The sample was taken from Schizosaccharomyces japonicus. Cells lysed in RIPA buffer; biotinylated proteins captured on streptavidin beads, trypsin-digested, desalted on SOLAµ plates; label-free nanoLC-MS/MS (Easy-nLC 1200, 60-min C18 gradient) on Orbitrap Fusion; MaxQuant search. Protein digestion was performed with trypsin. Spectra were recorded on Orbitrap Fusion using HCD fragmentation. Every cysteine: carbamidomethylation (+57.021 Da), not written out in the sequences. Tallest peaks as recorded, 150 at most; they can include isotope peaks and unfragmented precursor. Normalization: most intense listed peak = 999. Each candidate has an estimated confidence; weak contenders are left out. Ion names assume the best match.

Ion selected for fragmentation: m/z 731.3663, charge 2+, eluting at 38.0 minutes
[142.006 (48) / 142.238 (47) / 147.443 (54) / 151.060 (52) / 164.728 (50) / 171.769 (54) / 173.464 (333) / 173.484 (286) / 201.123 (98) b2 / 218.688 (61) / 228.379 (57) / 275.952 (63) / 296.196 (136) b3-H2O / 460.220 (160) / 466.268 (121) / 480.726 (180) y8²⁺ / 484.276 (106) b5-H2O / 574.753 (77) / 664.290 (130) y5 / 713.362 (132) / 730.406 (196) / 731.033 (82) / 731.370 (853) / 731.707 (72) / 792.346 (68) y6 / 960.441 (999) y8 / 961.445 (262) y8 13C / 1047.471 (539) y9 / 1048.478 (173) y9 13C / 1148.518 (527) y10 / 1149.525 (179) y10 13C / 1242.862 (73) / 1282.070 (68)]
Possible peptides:
1) LSITSPAQSDEWK: 99%
Elemental formula: C64H100N16O23; Precursor error: +2.3 ppm; Intensity explained: 54%; Bond coverage: 6 of 12; Protein: Yeast cell wall synthesis Kre9/Knh1-like N-terminal domain-containing protein (knh3, B6K1R1); Species: Schizosaccharomyces japonicus; Precursor neutral mass: 1460.718 Da; Residues whose order the peaks leave open: L1-S2, P6-A7, S9-K13